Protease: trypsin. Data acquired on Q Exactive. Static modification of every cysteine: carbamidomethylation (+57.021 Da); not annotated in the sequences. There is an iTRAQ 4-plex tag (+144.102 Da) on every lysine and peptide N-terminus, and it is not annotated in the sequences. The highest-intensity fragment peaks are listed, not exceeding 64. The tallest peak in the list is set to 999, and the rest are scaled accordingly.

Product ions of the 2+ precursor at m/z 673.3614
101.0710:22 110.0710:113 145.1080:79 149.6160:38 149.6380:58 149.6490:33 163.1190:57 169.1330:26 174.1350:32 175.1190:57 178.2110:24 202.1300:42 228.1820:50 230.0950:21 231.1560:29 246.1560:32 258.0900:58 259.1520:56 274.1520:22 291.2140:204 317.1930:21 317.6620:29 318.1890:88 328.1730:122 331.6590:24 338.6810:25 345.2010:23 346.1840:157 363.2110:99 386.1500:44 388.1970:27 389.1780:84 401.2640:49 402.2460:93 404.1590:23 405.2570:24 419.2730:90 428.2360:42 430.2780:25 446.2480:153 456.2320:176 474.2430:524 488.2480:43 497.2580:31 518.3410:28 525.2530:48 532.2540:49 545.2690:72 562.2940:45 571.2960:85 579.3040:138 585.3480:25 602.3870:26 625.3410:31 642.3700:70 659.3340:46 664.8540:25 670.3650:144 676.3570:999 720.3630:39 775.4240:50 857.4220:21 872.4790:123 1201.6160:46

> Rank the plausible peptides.
#1 GGSQPVPCQK (very strong, 99%)

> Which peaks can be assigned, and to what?
101.0710 -> imm. Q, 145.1080 -> intact tag, 174.1350 -> a1, 202.1300 -> b1, 230.0950 -> int. PC-28, 231.1560 -> a2, 258.0900 -> int. PC, 259.1520 -> b2, 291.2140 -> y1, 318.1890 -> a3, 328.1730 -> b3-18, 346.1840 -> b3, 386.1500 -> int. PCQ, 401.2640 -> y2-18, 402.2460 -> y2-17, 419.2730 -> y2, 446.2480 -> a4, 456.2320 -> b4-18, 474.2430 -> b4, 571.2960 -> b5, 579.3040 -> y3, 642.3700 -> a6, 659.3340 -> y4-17, 670.3650 -> b6, 676.3570 -> y4, 775.4240 -> y5, 872.4790 -> y6

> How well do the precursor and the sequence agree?
Since the calculated m/z is 673.3605, the error works out to +1.4 ppm.

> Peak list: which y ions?
y1, y2, y3, y4, y5 and y6.

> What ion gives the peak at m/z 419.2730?
m/z 419.2730 corresponds to y2, i.e. the last 2 residues (QK), charge 1+.